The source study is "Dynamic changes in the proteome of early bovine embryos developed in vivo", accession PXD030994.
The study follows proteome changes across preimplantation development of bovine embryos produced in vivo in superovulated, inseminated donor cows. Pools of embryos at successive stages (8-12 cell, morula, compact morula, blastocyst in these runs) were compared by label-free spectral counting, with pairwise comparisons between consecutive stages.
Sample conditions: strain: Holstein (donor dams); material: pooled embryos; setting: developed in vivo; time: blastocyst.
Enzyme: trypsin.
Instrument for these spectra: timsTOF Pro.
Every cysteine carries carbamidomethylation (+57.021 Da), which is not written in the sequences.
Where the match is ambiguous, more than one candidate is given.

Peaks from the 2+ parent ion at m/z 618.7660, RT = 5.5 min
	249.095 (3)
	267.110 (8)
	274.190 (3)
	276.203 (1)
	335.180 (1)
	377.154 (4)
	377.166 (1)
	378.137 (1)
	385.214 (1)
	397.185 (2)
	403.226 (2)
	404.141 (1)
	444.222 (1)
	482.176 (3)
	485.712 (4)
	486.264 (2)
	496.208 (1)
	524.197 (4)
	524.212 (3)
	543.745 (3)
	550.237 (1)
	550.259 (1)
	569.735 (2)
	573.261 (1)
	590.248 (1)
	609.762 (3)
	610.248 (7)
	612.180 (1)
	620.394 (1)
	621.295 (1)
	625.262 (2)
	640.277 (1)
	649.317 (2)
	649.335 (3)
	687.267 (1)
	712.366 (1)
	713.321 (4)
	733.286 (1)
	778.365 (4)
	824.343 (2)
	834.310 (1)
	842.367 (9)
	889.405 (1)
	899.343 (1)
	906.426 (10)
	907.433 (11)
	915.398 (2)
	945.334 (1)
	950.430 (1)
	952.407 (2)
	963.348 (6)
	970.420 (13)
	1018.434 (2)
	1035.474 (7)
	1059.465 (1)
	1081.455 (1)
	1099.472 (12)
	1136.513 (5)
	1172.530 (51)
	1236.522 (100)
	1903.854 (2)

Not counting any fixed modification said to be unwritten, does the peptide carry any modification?
Yes, namely oxidation on M6.

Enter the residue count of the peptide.
Its length is 9 residues.

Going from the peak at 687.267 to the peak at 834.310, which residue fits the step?
That is a gap of 147.043, so it matches methionine (M) with oxidation (residue mass 147.035).

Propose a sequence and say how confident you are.
HEQEYM[+15.9949]EVR, 0.99

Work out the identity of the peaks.
y2 at 274.190 | y3 at 403.226 | y4 at 550.259 | y5 at 713.321 | y6 at 842.367 | y7 at 970.420 | y7 2+ at 485.712 | y8 at 1099.472 | y8 2+ at 550.237 | b2 at 267.110 | b4 at 524.212 | b5 at 687.267 | b6 at 834.310 | b7 at 963.348 | b7 2+ at 482.176 | y3-H2O at 385.214 | y4-CH4SO at 486.264 | y6-CH4SO at 778.365 | y7-CH4SO at 906.426 | y7-H2O at 952.407 | y8-CH4SO at 1035.474 | y8-H2O at 1081.455 | b2-H2O at 249.095 | b3-H2O at 377.154 | b3-NH3 at 378.137 | b7-CH4SO at 899.343 | b7-H2O at 945.334 | p-H2O 2+ at 609.762 | p-NH3 2+ at 610.248 | p at 1236.522 | y7-CH4SO iso1 at 907.433

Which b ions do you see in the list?
b2, b4, b5, b6 and b7.

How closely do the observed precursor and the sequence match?
The m/z should be 618.7693 in theory, so the error is -5.4 ppm.

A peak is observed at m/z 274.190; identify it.
You are looking at y2 at m/z 274.190, which corresponds to the last 2 residues (VR), charge 1+.